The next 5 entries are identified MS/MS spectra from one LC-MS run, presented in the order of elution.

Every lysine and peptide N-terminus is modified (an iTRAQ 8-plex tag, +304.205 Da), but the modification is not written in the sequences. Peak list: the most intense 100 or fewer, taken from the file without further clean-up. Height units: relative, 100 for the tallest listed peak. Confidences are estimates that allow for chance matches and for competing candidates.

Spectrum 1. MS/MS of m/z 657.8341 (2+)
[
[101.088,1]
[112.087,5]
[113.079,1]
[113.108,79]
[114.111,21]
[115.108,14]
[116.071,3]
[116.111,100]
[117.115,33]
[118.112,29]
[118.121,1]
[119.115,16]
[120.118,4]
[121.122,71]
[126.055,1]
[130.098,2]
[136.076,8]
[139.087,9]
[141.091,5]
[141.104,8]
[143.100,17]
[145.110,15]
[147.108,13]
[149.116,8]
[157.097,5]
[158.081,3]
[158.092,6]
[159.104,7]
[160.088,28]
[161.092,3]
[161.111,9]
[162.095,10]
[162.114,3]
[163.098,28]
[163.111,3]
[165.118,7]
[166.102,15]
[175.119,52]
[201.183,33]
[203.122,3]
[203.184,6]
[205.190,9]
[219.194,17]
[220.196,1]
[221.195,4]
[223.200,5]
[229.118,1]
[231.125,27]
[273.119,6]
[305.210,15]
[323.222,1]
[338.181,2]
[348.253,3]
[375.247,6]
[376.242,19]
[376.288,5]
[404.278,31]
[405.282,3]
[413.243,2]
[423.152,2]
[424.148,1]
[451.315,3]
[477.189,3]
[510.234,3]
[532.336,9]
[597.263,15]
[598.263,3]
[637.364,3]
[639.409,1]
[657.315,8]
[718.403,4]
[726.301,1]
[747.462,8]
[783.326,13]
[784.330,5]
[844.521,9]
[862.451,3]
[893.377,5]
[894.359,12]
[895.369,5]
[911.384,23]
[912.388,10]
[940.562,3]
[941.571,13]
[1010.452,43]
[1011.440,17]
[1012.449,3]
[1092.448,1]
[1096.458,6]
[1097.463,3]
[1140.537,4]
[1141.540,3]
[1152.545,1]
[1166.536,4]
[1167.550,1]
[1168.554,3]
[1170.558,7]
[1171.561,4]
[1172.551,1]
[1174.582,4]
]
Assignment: VQGESGYDR - secure
Identified fragments:
y1 +R: 175.119
y4 +GYD: 510.234
y5 +S: 597.263
y6 +E: 726.301
y7 +G: 783.326
y8 +Q: 911.384
b1 +V: 404.278
b2 +Q: 532.336
b4 +GE: 718.403
b6 +SG: 862.451
b8 +YD: 1140.537
y1-NH3: 158.092
y2-NH3: 273.119
y8-H2O: 893.377
y8-NH3: 894.359
a1: 376.288
int SGYD: 423.152
imm(R-NH3): 112.087
imm(Y): 136.076
cleaved tag: 305.210
reporter ion: 113.108
reporter ion: 114.111
reporter ion: 115.108
reporter ion: 116.111
reporter ion: 117.115
reporter ion: 118.112
reporter ion: 118.121
reporter ion: 119.115
reporter ion: 120.118
reporter ion: 121.122
b1 iso1: 405.282
y5 iso1: 598.263
y7 iso1: 784.330
y8-NH3 iso1: 895.369
y8 iso1: 912.388
b8 iso1: 1141.540

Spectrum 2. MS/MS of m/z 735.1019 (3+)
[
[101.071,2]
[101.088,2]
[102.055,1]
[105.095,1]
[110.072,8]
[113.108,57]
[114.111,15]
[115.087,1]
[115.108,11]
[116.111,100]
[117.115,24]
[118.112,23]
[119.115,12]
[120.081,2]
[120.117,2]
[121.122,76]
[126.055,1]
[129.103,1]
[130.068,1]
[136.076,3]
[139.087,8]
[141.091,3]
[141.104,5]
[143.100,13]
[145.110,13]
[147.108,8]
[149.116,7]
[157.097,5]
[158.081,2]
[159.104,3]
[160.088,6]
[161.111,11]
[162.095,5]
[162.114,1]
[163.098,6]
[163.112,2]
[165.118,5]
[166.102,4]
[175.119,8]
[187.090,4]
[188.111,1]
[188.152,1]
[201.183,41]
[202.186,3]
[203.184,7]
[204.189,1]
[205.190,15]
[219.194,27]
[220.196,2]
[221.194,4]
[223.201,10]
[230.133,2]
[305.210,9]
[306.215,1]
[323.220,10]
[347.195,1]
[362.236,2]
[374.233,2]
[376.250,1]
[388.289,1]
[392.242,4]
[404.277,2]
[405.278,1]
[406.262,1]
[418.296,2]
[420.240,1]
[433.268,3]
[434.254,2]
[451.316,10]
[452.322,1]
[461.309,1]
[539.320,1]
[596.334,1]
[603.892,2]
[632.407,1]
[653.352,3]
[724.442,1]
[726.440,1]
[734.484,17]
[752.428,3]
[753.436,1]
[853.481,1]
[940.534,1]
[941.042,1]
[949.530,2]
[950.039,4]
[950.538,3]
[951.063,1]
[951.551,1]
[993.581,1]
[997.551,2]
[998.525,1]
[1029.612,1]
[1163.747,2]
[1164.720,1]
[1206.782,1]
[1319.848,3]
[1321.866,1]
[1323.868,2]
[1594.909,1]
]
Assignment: SFGGVTSGPPEKK - probable
Identified fragments:
y1 +K: 451.316
y5: 1206.782
y5^2: 603.892
y6^2 +G: 632.407
y8^2 +TS: 726.440
b1 +S: 392.242
b2 +F: 539.320
b3 +G: 596.334
b4 +G: 653.352
b5 +V: 752.428
b6 +T: 853.481
b8 +SG: 997.551
imm(E): 102.055
reporter ion: 113.108
reporter ion: 114.111
reporter ion: 115.108
reporter ion: 116.111
reporter ion: 117.115
reporter ion: 118.112
reporter ion: 119.115
reporter ion: 120.117
reporter ion: 121.122
y1 iso1: 452.322
b5 iso1: 753.436

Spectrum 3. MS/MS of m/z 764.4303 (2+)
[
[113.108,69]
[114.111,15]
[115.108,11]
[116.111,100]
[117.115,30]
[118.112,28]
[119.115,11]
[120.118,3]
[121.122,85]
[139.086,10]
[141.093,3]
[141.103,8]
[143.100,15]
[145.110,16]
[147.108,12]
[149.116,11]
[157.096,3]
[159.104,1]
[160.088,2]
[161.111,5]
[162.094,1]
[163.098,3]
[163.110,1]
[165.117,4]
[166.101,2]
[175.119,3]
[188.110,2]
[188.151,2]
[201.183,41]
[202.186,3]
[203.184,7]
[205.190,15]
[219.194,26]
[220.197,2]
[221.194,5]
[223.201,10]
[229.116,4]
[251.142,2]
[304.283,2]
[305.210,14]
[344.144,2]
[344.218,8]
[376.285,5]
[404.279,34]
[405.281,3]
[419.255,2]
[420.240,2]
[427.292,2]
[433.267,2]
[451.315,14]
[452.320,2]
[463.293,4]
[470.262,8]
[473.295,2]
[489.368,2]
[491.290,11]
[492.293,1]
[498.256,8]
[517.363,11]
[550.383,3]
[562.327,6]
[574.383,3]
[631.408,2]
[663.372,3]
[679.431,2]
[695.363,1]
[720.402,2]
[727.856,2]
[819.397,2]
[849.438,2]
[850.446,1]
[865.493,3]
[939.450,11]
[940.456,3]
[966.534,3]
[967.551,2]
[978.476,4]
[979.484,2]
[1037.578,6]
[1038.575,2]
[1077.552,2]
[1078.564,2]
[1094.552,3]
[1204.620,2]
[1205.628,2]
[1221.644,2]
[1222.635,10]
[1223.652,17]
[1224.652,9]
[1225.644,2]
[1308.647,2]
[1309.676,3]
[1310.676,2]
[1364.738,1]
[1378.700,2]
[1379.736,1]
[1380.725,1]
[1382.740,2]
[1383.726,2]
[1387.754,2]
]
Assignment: WATGEEVK - probable
Identified fragments:
y1 +K: 451.315
y2 +V: 550.383
y3 +E: 679.431
y5 +GE: 865.493
y6 +T: 966.534
y7 +A: 1037.578
b1 +W: 491.290
b2 +A: 562.327
b3 +T: 663.372
b4 +G: 720.402
b5 +E: 849.438
b6 +E: 978.476
b7 +V: 1077.552
a1: 463.293
cleaved tag: 305.210
reporter ion: 113.108
reporter ion: 114.111
reporter ion: 115.108
reporter ion: 116.111
reporter ion: 117.115
reporter ion: 118.112
reporter ion: 119.115
reporter ion: 120.118
reporter ion: 121.122
y1 iso1: 452.320
b1 iso1: 492.293
b5 iso1: 850.446
b6 iso1: 979.484
y7 iso1: 1038.575
b7 iso1: 1078.564

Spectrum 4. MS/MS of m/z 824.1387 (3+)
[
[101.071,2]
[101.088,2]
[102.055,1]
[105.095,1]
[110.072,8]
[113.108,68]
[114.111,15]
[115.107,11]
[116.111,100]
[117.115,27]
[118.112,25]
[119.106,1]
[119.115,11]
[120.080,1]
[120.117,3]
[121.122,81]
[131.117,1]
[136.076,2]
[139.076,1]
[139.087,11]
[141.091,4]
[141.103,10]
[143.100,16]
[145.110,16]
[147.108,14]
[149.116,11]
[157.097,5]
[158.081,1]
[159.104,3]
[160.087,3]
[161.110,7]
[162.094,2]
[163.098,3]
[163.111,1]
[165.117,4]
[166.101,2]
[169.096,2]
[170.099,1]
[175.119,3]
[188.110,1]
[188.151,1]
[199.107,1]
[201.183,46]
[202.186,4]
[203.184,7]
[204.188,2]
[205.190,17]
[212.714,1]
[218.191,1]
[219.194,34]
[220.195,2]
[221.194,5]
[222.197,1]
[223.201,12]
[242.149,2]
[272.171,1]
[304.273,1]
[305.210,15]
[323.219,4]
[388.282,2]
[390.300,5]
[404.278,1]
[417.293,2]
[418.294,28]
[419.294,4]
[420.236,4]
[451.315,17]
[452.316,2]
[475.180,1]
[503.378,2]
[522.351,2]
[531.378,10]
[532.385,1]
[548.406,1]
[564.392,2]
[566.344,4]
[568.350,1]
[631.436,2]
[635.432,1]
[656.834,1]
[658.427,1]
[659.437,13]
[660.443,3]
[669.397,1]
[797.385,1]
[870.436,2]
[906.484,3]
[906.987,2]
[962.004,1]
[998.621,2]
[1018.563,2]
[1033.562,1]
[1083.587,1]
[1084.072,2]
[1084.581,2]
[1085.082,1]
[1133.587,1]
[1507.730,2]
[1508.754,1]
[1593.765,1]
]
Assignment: ILQPFDDTTHKDK - secure
Identified fragments:
y1 +K: 451.315
y2 +D: 566.344
y4^2 +HK: 568.350
y6^2 +TT: 669.397
y10^2: 906.484
b1 +I: 418.294
b2 +L: 531.378
b3 +Q: 659.437
y11-NH3^2: 962.004
a1: 390.300
a2: 503.378
a3: 631.436
int PFDD: 475.180
imm(Q): 101.071
imm(H): 110.072
cleaved tag: 305.210
reporter ion: 113.108
reporter ion: 114.111
reporter ion: 115.107
reporter ion: 116.111
reporter ion: 117.115
reporter ion: 118.112
reporter ion: 119.106
reporter ion: 119.115
reporter ion: 120.117
reporter ion: 121.122
b1 iso1: 419.294
y1 iso1: 452.316
b2 iso1: 532.385
b3 iso1: 660.443
y10^2 iso1: 906.987

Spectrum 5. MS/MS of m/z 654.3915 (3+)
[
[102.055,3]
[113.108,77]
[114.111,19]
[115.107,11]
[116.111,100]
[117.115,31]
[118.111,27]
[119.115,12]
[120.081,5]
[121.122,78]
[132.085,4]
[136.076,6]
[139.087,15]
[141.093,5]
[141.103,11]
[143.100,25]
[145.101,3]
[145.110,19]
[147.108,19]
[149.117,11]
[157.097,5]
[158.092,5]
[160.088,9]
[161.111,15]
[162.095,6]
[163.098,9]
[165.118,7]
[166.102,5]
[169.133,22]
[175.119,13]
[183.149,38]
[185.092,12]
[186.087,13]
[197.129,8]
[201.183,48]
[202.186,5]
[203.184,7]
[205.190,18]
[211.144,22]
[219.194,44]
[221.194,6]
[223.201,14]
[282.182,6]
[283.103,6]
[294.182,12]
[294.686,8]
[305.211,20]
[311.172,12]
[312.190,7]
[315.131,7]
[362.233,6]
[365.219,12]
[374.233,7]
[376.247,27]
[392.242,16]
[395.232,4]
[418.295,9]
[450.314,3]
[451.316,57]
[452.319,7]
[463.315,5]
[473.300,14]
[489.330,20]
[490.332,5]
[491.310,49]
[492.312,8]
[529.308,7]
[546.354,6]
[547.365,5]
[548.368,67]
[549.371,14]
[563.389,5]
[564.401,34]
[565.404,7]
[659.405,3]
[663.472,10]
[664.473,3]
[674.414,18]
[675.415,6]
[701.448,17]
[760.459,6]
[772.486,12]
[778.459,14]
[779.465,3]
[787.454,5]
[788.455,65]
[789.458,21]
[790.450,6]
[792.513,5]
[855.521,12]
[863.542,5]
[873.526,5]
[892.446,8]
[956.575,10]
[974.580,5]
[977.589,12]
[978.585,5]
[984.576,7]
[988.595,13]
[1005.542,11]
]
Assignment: ALGQNPVNAEVLK - secure
Identified fragments:
y1 +K: 451.316
y2 +L: 564.401
y3 +V: 663.472
y4 +E: 792.513
y5 +A: 863.542
y6 +N: 977.589
y12^3: 529.308
b1 +A: 376.247
b2 +L: 489.330
b3 +G: 546.354
b4 +Q: 674.414
b5 +N: 788.455
b7 +PV: 984.576
a5: 760.459
a7: 956.575
int NPV: 311.172
int NAE: 315.131
imm(E): 102.055
cleaved tag: 305.211
reporter ion: 113.108
reporter ion: 114.111
reporter ion: 115.107
reporter ion: 116.111
reporter ion: 117.115
reporter ion: 118.111
reporter ion: 119.115
reporter ion: 121.122
y1 iso1: 452.319
b2 iso1: 490.332
y2 iso1: 565.404
y3 iso1: 664.473
b4 iso1: 675.415
b5 iso1: 789.458
y6 iso1: 978.585

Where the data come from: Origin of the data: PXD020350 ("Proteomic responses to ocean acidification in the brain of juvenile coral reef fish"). The sample material stems from Acanthochromis polyacanthus. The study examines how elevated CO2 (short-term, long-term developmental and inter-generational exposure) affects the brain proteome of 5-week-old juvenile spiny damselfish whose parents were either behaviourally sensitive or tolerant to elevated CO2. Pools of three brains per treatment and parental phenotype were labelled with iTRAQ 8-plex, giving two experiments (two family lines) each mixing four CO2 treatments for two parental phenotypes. The sample: material: whole brain; time: juvenile, 5 weeks old; extract: protein, tryptic peptides, SCX fractionated; mixed channels: control and elevated CO2 (short-term, long-term, inter-generational) for sensitive and tolerant parental phenotypes. Protease used: trypsin. MS instrument: Q Exactive HF.